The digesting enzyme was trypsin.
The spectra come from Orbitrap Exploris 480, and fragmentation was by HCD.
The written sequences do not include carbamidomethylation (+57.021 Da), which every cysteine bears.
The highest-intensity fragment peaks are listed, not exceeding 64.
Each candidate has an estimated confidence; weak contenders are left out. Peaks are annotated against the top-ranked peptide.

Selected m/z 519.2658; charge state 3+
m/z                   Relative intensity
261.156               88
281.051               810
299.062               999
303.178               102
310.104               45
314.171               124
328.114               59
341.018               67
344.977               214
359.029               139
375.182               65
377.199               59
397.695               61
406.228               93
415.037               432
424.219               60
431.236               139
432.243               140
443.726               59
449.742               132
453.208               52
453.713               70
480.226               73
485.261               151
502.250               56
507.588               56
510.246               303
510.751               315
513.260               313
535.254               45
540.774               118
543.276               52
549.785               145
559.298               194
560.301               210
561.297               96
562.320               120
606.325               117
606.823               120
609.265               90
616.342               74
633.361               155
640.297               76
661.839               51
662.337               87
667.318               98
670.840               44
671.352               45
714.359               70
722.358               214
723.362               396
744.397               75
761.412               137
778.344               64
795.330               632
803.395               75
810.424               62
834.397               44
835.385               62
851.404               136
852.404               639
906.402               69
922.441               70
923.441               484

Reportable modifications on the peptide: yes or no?
Negative.

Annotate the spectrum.
y4 = 406.23, y6 +GV = 562.32, y7 +A = 633.36, y8 +Q = 761.41, y9(2+) +H = 449.74, y10(2+) +A = 485.26, y11(2+) +E = 549.79, y12(2+) +L = 606.33, y13(2+) +E = 670.84, y14(2+) +S = 714.36, y7-NH3 = 616.34, y8-NH3 = 744.40, y11-H2O(2+) = 540.77, y13-H2O(2+) = 661.84, y13-NH3(2+) = 662.34, b3-NH3 = 328.11, b6-H2O = 640.30, b7-NH3 = 778.34, b8-NH3 = 906.40, b8-H2O(2+) = 453.21, precursor-H2O(3+) = 513.26, LEA internal = 314.17, y12(2+) M+1 = 606.82

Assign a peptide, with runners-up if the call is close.
QSELEAHQAGVASTK (90%)